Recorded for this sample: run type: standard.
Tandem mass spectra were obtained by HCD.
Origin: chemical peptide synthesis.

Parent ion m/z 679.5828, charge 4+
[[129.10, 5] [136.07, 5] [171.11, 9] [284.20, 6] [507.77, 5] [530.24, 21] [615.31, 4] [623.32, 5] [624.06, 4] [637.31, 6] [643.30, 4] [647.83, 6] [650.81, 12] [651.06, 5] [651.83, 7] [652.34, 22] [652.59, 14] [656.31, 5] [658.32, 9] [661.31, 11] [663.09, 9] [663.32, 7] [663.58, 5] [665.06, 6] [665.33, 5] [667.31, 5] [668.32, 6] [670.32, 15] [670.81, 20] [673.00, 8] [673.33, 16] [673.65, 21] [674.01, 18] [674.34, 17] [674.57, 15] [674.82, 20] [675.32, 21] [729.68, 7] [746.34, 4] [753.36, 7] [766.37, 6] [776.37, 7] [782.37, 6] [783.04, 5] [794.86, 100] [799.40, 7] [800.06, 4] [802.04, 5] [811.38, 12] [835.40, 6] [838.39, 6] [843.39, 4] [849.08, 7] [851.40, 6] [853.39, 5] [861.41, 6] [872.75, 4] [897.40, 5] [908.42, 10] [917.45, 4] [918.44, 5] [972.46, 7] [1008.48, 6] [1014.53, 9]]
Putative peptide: VALSSATAAQNIPSSVHC[Carbamidomethyl]GC[Carbamidomethyl]SKQWR [90%]
PTMs: carbamidomethylation on C18 and carbamidomethylation on C20
Calculated mass: 2714.3017 Da
Intensity explained: 38%
Cleavages seen: 11 of 24
Observed mass: 2714.302 Da
Residues whose order the peaks leave open: T7-A9, S14-R25
Matched peaks:
[[129.10, 5] [none] [136.07, 5] [none] [171.11, 9] [b2] [284.20, 6] [b3] [507.77, 5] [none] [530.24, 21] [y13³⁺] [615.31, 4] [none] [623.32, 5] [none] [624.06, 4] [none] [637.31, 6] [none] [643.30, 4] [none] [647.83, 6] [none] [650.81, 12] [none] [651.06, 5] [none] [651.83, 7] [none] [652.34, 22] [none] [652.59, 14] [none] [656.31, 5] [none] [658.32, 9] [none] [661.31, 11] [none] [663.09, 9] [none] [663.32, 7] [none] [663.58, 5] [none] [665.06, 6] [none] [665.33, 5] [none] [667.31, 5] [none] [668.32, 6] [none] [670.32, 15] [none] [670.81, 20] [none] [673.00, 8] [none] [673.33, 16] [none] [673.65, 21] [none] [674.01, 18] [none] [674.34, 17] [none] [674.57, 15] [none] [674.82, 20] [none] [675.32, 21] [p-NH3⁴⁺] [729.68, 7] [y19³⁺] [746.34, 4] [y12²⁺] [753.36, 7] [y20³⁺] [766.37, 6] [none] [776.37, 7] [none] [782.37, 6] [y21³⁺] [783.04, 5] [none] [794.86, 100] [y13²⁺] [799.40, 7] [none] [800.06, 4] [none] [802.04, 5] [none] [811.38, 12] [y22³⁺] [835.40, 6] [none] [838.39, 6] [none] [843.39, 4] [none] [849.08, 7] [y23³⁺] [851.40, 6] [y14²⁺] [853.39, 5] [none] [861.41, 6] [none] [872.75, 4] [y24³⁺] [897.40, 5] [none] [908.42, 10] [y15²⁺] [917.45, 4] [b19-H2O²⁺] [918.44, 5] [none] [972.46, 7] [y16²⁺] [1008.48, 6] [none] [1014.53, 9] [b11]]